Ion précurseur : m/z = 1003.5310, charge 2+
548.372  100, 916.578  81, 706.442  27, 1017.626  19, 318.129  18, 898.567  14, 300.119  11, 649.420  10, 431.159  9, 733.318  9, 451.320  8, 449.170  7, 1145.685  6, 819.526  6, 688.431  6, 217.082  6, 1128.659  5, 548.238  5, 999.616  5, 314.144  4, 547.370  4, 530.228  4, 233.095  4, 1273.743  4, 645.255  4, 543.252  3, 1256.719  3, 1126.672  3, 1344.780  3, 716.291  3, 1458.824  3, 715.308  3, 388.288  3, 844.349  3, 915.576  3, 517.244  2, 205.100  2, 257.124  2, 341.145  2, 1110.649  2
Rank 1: SETMVNAQQTPLGTPK(tmtpro)
Posterior probability: 99%
Calculated mass: 2005.0475 Da
Error: -0.0 ppm
Share of listed intensity explained: 94%
Cleavages seen: 14 of 15
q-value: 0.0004
Protein's organism: Rattus norvegicus
Fragment ions:
| m/z | ion |
|---|---|
| 205.100 | int TM-CO |
| 217.082 | b2+ |
| 233.095 | int TM |
| 257.124 | int QQ |
| 300.119 | b3-H2O+ |
| 314.144 | int NAQ |
| 318.129 | b3+ |
| 431.159 | b4-H2O+ |
| 449.170 | b4+ |
| 451.320 | y1+ |
| 530.228 | b5-H2O+ |
| 548.238 | b5+ |
| 548.372 | y2+ |
| 645.255 | b6-NH3+ |
| 649.420 | y3+ |
| 688.431 | y4-H2O+ |
| 706.442 | y4+ |
| 715.308 | b7-H2O+ |
| 716.291 | b7-NH3+ |
| 733.318 | b7+ |
| 819.526 | y5+ |
| 844.349 | b8-NH3+ |
| 898.567 | y6-H2O+ |
| 916.578 | y6+ |
| 999.616 | y7-H2O+ |
| 1017.626 | y7+ |
| 1128.659 | y8-NH3+ |
| 1145.685 | y8+ |
| 1256.719 | y9-NH3+ |
| 1273.743 | y9+ |
| 1344.780 | y10+ |
| 1458.824 | y11+ |

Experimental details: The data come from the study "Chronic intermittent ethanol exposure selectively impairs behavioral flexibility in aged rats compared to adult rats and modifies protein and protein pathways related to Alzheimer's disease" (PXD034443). In terms of species, the sample is from Rattus norvegicus. The sample: material: hippocampus; time: young adult (8 weeks old at start); tmt mix: ethanol gavage and water gavage rats; fraction: 18. The digesting enzyme was trypsin. MS/MS acquired on Q Exactive HF.